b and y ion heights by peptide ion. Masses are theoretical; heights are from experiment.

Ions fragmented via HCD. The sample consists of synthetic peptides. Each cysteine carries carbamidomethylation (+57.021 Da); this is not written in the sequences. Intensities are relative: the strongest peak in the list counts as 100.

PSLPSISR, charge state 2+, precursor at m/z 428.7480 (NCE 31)
175.119   3 "y1"
185.092   28 "b2"
262.151   1 "y2"
280.164   25 "y5²⁺"
298.176   5 "b3"
336.706   2 "y6²⁺"
375.235   1 "y3"
462.267   6 "y4"
559.320   100 "y5"
672.404   20 "y6"
759.436   38 "y7"

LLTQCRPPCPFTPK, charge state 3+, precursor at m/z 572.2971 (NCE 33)
147.113   13 "y1"
227.175   30 "b2"
244.166   76 "y2"
295.171   1 "y5²⁺"
328.223   4 "b3"
345.213   13 "y3"
472.239   2 "y8²⁺"
550.289   7 "y9²⁺"
589.334   14 "y5"
630.305   36 "y10²⁺"
694.334   27 "y11²⁺"
736.363   14 "b12²⁺"
744.858   100 "y12²⁺"
749.365   2 "y6"
772.413   1 "b6"
801.400   18 "y13²⁺"
846.418   2 "y7"
943.471   11 "y8"
1259.602   3 "y10"

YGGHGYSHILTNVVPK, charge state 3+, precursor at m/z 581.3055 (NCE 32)
147.113   13 "y1"
221.092   3 "b2"
244.166   100 "y2"
278.114   1 "b3"
343.234   5 "y3"
415.172   6 "b4"
430.178   33 "b8²⁺"
472.194   3 "b5"
486.720   18 "b9²⁺"
510.814   1 "y9²⁺"
543.262   16 "b10²⁺"
556.345   2 "y5"
593.786   12 "b11²⁺"
635.257   3 "b6"
650.807   48 "b12²⁺"
657.393   11 "y6"
664.372   4 "y12²⁺"
700.341   31 "b13²⁺"
722.289   5 "b7"
732.902   2 "y13²⁺"
749.875   2 "b14²⁺"
761.412   1 "y14²⁺"
770.477   18 "y7"
789.923   3 "y15²⁺"
859.348   17 "b8"
883.561   5 "y8"
972.432   6 "b9"
1085.516   4 "b10"
1300.607   1 "b12"

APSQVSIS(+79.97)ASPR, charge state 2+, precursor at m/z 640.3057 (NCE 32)
169.097   24 "b2"
175.119   19 "y1"
256.129   12 "b3"
272.172   100 "y2"
384.188   33 "b4"
483.256   19 "b5"
570.288   4 "b6"
597.239   21 "y5"
604.787   6 "y11²⁺"
683.372   5 "b7"
710.323   11 "y6"
797.355   48 "y7"
896.424   27 "y8"
1024.482   4 "y9"
1111.514   23 "y10"

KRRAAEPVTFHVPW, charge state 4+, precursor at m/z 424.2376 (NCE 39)
205.097   10 "y1"
221.156   2 "b3²⁺"
256.674   2 "b4²⁺"
270.496   6 "b7³⁺"
292.193   9 "b5²⁺"
302.150   19 "y2"
337.202   2 "b9³⁺"
356.714   100 "b6²⁺"
401.218   2 "y3"
405.241   57 "b7²⁺"
431.911   1 "b11³⁺"
454.775   20 "b8²⁺"
497.284   5 "b13³⁺"
505.299   21 "b9²⁺"
578.833   43 "b10²⁺"
647.362   11 "b11²⁺"
712.421   4 "b6"
1156.659   3 "b10"

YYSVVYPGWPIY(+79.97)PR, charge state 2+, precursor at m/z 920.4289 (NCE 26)
272.172   5 "y2"
327.134   8 "b2"
414.166   7 "b3"
513.234   5 "b4"
533.250   6 "y8²⁺"
612.303   9 "b5"
614.781   8 "y9²⁺"
725.338   31 "y5"
757.366   6 "y12²⁺"
775.366   4 "b6"
911.418   8 "y6"
968.439   22 "y7"
1065.492   100 "y8"
1115.520   5 "b9"
1228.555   24 "y9"
1327.624   16 "y10"
1426.692   2 "y11"
1513.724   4 "y12"

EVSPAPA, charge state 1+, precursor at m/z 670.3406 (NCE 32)
187.108   100 "y2"
229.118   3 "b2"
258.145   7 "y3"
316.150   6 "b3"
355.198   21 "y4"
413.203   3 "b4"
442.230   9 "y5"
484.240   6 "b5"

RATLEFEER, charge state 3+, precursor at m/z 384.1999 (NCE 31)
175.119   63 "y1"
228.146   20 "b2"
304.162   78 "y2"
329.193   81 "b3"
355.161   2 "y5²⁺"
433.204   66 "y3"
442.277   100 "b4"
571.320   65 "b5"
580.273   96 "y4"
709.315   19 "y5"

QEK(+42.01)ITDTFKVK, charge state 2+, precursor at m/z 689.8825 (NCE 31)
147.113   19 "y1"
246.181   25 "y2"
258.108   15 "b2"
374.276   16 "y3"
428.214   25 "b3"
476.279   7 "y8²⁺"
521.345   9 "y4"
541.298   2 "b4"
561.332   17 "y9²⁺"
622.392   27 "y5"
625.853   3 "y10²⁺"
737.419   25 "y6"
838.467   100 "y7"
951.551   53 "y8"
1005.489   2 "b8"
1121.656   30 "y9"
1232.652   2 "b10"
1250.699   6 "y10"

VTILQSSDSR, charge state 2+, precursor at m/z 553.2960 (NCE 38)
175.119   10 "y1"
201.123   34 "b2"
262.151   100 "y2"
314.207   7 "b3"
340.154   1 "y6²⁺"
377.178   4 "y3"
427.292   2 "b4"
464.210   8 "y4"
551.242   43 "y5"
679.301   49 "y6"
792.385   59 "y7"
905.469   25 "y8"
1006.516   7 "y9"

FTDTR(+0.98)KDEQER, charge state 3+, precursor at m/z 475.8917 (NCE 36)
175.119   22 "y1"
249.123   8 "b2"
304.162   6 "y2"
402.696   26 "y6²⁺"
432.220   19 "y3"
481.239   2 "y7²⁺"
531.762   3 "y8²⁺"
561.263   42 "y4"
589.276   2 "y9²⁺"
622.283   8 "b5"
639.800   2 "y10²⁺"
676.290   80 "y5"
804.385   100 "y6"

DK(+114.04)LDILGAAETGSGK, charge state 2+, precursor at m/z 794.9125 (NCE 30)
147.113   2 "y1"
204.134   7 "y2"
291.166   5 "y3"
348.188   13 "y4"
358.172   29 "b2"
449.235   25 "y5"
471.256   36 "b3"
578.278   15 "y6"
586.283   20 "b4"
649.315   23 "y7"
699.367   25 "b5"
720.352   16 "y8"
737.399   5 "y14²⁺"
777.374   100 "y9"
812.451   20 "b6"
869.473   4 "b7"
890.458   80 "y10"
940.510   4 "b8"
1003.542   28 "y11"
1011.547   2 "b9"
1118.569   62 "y12"
1140.589   2 "b10"
1231.653   48 "y13"
1241.637   2 "b11"

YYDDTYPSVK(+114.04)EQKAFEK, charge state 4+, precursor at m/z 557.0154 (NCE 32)
147.113   10 "y1"
276.155   7 "y2"
327.134   8 "b2"
423.224   8 "y3"
442.161   7 "b3"
468.921   24 "y11³⁺"
494.261   11 "y4"
557.188   6 "b4"
561.301   10 "y8²⁺"
610.835   13 "y9²⁺"
622.356   6 "y5"
654.351   29 "y10²⁺"
658.235   20 "b5"
702.878   100 "y11²⁺"
750.414   5 "y6"
784.409   8 "y12²⁺"
821.299   2 "b6"
879.457   8 "y7"
1121.595   7 "y8"
1307.695   4 "y10"